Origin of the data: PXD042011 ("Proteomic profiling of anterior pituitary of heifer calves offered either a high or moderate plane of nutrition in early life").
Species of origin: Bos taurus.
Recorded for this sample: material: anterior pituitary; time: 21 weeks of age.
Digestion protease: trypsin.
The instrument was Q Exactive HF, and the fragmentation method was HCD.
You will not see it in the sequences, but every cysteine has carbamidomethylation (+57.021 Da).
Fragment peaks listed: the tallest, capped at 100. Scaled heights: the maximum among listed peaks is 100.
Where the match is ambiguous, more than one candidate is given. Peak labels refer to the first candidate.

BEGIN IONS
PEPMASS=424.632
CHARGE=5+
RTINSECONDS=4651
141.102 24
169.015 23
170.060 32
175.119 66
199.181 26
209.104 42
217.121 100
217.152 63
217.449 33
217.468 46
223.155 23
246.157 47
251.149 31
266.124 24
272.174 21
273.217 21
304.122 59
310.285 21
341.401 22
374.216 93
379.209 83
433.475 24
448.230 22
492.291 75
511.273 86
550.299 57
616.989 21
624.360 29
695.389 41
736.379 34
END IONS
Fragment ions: y1 (175.119); b2 (209.104); internal IH-CO (223.155); y2 (246.157); internal IH (251.149); b3 (266.124); y3 (374.216); b4 (379.209); b5 (492.291); y4 (511.273); y5 (624.360); y6 (695.389)
Interpretation: HAGLIHLLTHMAEALHQAR - 99%
Modifications: none; Calculated monoisotopic mass: 2118.1269 Da; Bond coverage: 10 of 18; Protein: Chitinase domain-containing protein 1 (CHID1, Q5EAB4); Position in protein: 202-220; Species: Bos taurus; Precursor neutral mass: 2118.124 Da; Residues whose order the peaks leave open: H1-A2, H6-E13